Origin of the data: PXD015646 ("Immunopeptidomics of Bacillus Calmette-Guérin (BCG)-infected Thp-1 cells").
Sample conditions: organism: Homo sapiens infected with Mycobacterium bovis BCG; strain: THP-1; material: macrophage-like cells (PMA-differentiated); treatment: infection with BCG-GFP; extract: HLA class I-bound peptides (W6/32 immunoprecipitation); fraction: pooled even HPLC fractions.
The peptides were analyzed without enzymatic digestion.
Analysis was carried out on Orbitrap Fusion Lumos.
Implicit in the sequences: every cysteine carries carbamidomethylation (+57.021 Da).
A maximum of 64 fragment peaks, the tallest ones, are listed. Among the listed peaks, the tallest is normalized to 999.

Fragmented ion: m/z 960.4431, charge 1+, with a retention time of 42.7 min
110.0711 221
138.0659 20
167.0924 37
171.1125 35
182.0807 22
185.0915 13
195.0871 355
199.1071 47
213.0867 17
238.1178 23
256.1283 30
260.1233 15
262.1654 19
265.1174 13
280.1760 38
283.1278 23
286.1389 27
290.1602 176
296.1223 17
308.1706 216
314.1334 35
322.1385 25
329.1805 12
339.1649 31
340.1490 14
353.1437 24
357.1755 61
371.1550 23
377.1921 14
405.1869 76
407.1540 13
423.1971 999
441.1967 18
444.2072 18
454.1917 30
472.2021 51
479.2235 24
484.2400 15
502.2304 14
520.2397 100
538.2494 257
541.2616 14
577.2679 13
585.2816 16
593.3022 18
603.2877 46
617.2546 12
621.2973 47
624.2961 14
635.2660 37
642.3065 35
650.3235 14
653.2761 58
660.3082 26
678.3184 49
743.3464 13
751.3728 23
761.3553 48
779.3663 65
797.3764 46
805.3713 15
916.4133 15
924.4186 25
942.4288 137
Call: HGIDPTGTY (confident, 99%)
Elemental formula: C42H61N11O15
Monoisotopic mass: 959.4349 Da
Precursor error: +1.0 ppm
Matched intensity: 83%
Cleavages seen: 7 of 8
Order not shown by the fragments: H1-G2
Labelled peaks: 110.07 imm(H), 167.09 a2, 171.11 internal-GI, 182.08 y1, 185.09 internal-DP-CO, 195.09 b2, 199.11 internal-PT, 213.09 internal-DP, 238.12 internal-PTG-H2O, 256.13 internal-PTG, 260.12 internal-TGT, 265.12 y2-H2O, 280.18 a3, 283.13 y2, 286.14 internal-GID, 296.12 internal-DPT-H2O, 308.17 b3, 314.13 internal-DPT, 322.14 y3-H2O, 340.15 y3, 357.18 internal-PTGT, 371.16 internal-DPTG, 405.19 b4-H2O, 423.20 b4, 441.20 y4, 520.24 y5-H2O, 538.25 y5, 593.30 a6, 603.29 b6-H2O, 621.30 b6, 635.27 y6-H2O, 650.32 a7, 653.28 y6, 660.31 b7-H2O, 678.32 b7, 751.37 a8, 761.36 b8-H2O, 779.37 b8, 805.37 y8-H2O, 942.43 p-H2O